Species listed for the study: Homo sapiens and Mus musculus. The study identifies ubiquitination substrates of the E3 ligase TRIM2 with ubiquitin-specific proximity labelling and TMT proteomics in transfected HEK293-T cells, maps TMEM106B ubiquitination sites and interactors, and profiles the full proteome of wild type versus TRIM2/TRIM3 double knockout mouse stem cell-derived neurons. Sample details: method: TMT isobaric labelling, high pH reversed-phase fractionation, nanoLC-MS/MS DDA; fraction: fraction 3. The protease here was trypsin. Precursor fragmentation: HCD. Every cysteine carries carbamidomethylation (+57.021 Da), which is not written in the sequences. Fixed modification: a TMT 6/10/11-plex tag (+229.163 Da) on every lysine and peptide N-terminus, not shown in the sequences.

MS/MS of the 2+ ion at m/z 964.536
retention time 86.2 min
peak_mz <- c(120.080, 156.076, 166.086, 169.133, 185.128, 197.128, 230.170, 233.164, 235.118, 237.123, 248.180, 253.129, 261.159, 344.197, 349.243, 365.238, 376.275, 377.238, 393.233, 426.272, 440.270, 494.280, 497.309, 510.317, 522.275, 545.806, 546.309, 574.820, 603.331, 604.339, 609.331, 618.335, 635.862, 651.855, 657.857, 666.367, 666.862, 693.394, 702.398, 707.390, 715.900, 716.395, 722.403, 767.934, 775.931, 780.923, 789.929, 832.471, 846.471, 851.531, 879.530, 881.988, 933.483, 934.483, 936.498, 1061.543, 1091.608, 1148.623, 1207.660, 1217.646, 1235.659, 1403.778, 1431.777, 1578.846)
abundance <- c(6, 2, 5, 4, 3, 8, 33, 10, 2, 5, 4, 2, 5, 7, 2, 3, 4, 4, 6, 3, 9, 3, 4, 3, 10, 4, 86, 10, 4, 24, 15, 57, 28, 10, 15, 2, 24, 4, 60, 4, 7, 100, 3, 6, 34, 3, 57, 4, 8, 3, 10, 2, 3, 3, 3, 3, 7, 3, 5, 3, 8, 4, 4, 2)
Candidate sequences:
1) YEKPDGSPVFIAF 99%
Monoisotopic mass: 1927.0497 Da
Share of listed intensity explained: 58%
Termini: one end was not made by the enzyme
Annotation: 120.08 is F immonium, 166.09 is y1, 169.13 is internal PV-CO, 185.13 is internal IA, 197.13 is internal PV, 230.17 is tag ion, 233.16 is internal FI-CO, 237.12 is y2, 261.16 is internal FI, 344.20 is internal PVF, 365.24 is a1, 393.23 is b1, 494.28 is a2, 522.28 is b2, 574.82 is b6²⁺, 609.33 is b7-H2O²⁺, 618.34 is b7²⁺, 657.86 is b8-H2O²⁺, 666.86 is b8²⁺, 693.39 is y6, 707.39 is b9-H2O²⁺, 716.40 is b9²⁺, 780.92 is b10-H2O²⁺, 789.93 is b10²⁺, 846.47 is b11²⁺, 851.53 is a3, 879.53 is b3, 881.99 is b12²⁺, 1091.61 is b5, 1148.62 is b6, 1207.66 is a7, 1217.65 is b7-H2O, 1235.66 is b7, 1431.78 is b9, 1578.85 is b10